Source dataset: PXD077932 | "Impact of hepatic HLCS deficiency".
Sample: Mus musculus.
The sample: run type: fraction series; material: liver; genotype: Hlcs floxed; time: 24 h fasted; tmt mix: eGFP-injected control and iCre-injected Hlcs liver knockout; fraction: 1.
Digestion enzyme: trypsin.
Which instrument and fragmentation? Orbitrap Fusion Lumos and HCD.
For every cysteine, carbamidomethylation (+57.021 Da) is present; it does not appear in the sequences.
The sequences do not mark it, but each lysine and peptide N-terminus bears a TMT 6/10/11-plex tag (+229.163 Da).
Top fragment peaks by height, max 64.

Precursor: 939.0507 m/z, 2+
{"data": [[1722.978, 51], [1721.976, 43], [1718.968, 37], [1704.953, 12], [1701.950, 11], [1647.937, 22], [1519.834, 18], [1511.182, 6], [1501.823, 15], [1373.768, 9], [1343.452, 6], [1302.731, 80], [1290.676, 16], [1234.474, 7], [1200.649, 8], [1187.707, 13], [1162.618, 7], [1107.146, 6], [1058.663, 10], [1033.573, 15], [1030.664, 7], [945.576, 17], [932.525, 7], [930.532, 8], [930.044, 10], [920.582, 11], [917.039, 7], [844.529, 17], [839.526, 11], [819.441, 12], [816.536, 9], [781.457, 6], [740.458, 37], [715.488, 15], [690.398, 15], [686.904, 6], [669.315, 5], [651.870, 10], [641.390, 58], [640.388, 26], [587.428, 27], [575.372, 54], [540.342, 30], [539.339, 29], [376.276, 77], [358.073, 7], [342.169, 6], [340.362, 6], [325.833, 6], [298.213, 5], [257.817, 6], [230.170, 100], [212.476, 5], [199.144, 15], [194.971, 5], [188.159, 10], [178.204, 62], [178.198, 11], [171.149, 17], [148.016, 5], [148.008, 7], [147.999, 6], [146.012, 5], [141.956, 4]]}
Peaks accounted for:
y1 376.276
y3 575.372
y4 690.398
y5 819.441
y6 932.525
y7 1033.573
y8 1162.618
y9 1290.676
b1 587.428
b2 715.488
b3 844.529
b4 945.576
b5 1058.663
b6 1187.707
b7 1302.731
b7 2+ 651.870
b8 1373.768
b9 1501.823
a3 816.536
a5 1030.664
p-H2O 2+ 930.044
p-NH3 2+ 930.532
intact tag 230.170
Putative peptide: KQETIEDAQK, probability 99%
Monoisotopic mass: 1876.0874 Da
Mass error: -0.3 ppm
Share of listed intensity explained: 46%
Bonds covered: 9 of 9
Protein: Caspase-8 (Casp8, O89110)
Species: Mus musculus
Neutral mass: 1876.087 Da
Residues whose order the peaks leave open: none